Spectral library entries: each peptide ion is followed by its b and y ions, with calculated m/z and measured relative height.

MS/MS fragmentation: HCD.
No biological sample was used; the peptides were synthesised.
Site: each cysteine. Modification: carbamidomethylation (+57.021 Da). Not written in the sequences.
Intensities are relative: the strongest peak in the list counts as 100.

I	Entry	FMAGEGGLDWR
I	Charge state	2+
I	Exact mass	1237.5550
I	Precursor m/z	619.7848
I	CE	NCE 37
mz: 175.1190 | i: 11 | assignment: y1
mz: 279.1162 | i: 20 | assignment: b2
mz: 350.1533 | i: 3 | assignment: b3
mz: 361.1983 | i: 100 | assignment: y2
mz: 476.2252 | i: 4 | assignment: y3
mz: 589.3093 | i: 1 | assignment: y4
mz: 646.3307 | i: 6 | assignment: y5
mz: 703.3522 | i: 36 | assignment: y6
mz: 832.3948 | i: 8 | assignment: y7
mz: 889.4163 | i: 34 | assignment: y8
mz: 960.4534 | i: 68 | assignment: y9
mz: 1091.4939 | i: 6 | assignment: y10

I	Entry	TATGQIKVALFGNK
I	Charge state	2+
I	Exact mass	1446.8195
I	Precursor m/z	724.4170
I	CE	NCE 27
mz: 147.1128 | i: 11 | assignment: y1
mz: 173.0921 | i: 14 | assignment: b2
mz: 261.1557 | i: 13 | assignment: y2
mz: 274.1397 | i: 4 | assignment: b3
mz: 318.1772 | i: 27 | assignment: y3
mz: 459.2198 | i: 11 | assignment: b5
mz: 465.2456 | i: 27 | assignment: y4
mz: 572.3038 | i: 16 | assignment: b6
mz: 578.3297 | i: 13 | assignment: y5
mz: 587.8508 | i: 32 | assignment: y11(2+)
mz: 638.3746 | i: 100 | assignment: y12(2+)
mz: 649.3668 | i: 24 | assignment: y6
mz: 673.8932 | i: 16 | assignment: y13(2+)
mz: 700.3988 | i: 3 | assignment: b7
mz: 748.4352 | i: 28 | assignment: y7
mz: 799.4672 | i: 15 | assignment: b8
mz: 870.5043 | i: 13 | assignment: b9
mz: 876.5302 | i: 48 | assignment: y8
mz: 983.5884 | i: 19 | assignment: b10
mz: 989.6143 | i: 32 | assignment: y9
mz: 1117.6729 | i: 5 | assignment: y10
mz: 1130.6569 | i: 13 | assignment: b11
mz: 1174.6942 | i: 14 | assignment: y11
mz: 1187.6783 | i: 5 | assignment: b12
mz: 1275.7419 | i: 15 | assignment: y12
mz: 1301.7212 | i: 10 | assignment: b13

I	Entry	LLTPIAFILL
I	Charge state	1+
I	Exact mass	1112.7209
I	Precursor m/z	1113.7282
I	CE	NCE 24
mz: 328.2231 | i: 3 | assignment: b3
mz: 538.3599 | i: 8 | assignment: b5
mz: 609.3970 | i: 17 | assignment: b6
mz: 756.4655 | i: 58 | assignment: b7
mz: 786.5124 | i: 38 | assignment: y7
mz: 869.5495 | i: 100 | assignment: b8
mz: 887.5601 | i: 12 | assignment: y8
mz: 982.6335 | i: 66 | assignment: b9

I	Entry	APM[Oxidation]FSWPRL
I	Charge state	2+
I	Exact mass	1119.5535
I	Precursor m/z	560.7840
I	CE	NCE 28
mz: 132.1019 | i: 2 | assignment: y1
mz: 169.0972 | i: 7 | assignment: b2
mz: 288.2030 | i: 2 | assignment: y2
mz: 316.1326 | i: 4 | assignment: b3
mz: 385.2558 | i: 18 | assignment: y3
mz: 463.2010 | i: 3 | assignment: b4
mz: 476.7391 | i: 6 | assignment: y7(2+)
mz: 495.2367 | i: 2 | assignment: b8(2+)
mz: 525.2655 | i: 100 | assignment: y8(2+)
mz: 550.2330 | i: 3 | assignment: b5
mz: 571.3351 | i: 14 | assignment: y4
mz: 658.3671 | i: 29 | assignment: y5
mz: 736.3123 | i: 1 | assignment: b6
mz: 805.4355 | i: 42 | assignment: y6
mz: 952.4709 | i: 24 | assignment: y7
mz: 1049.5237 | i: 1 | assignment: y8